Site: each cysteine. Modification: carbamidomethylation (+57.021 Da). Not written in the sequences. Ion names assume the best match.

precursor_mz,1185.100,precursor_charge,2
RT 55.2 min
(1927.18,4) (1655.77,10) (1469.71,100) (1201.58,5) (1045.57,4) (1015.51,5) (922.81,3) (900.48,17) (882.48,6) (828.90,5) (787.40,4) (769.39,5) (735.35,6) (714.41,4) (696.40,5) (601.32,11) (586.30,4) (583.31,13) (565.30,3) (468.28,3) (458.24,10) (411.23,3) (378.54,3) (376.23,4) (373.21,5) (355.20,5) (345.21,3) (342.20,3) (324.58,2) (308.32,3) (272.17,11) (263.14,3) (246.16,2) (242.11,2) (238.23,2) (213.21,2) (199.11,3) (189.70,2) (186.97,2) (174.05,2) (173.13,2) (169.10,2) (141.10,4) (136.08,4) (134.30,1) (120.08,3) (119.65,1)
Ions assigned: 272.17 (y2); 458.24 (y4); 586.30 (y5); 1015.51 (y10); 1201.58 (y12); 1469.71 (y15); 735.35 (y15²⁺); 1655.77 (y16); 373.21 (b4); 601.32 (b6); 714.41 (b7); 900.48 (b8); 242.11 (b3-H2O); 355.20 (b4-H2O); 468.28 (b5-H2O); 583.31 (b6-H2O); 696.40 (b7-H2O); 882.48 (b8-H2O); 345.21 (a4); 342.20 (internal-LID)
Leading candidate: ATSLIDLWPGNGEGASTLQGEPR
Posterior probability: 90%
Molecular formula: C102H161N29O36 | Intensity explained: 74% | Backbone bonds with an ion: 9 of 22

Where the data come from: Sample source (organism): Homo sapiens. Peptides were fragmented with HCD.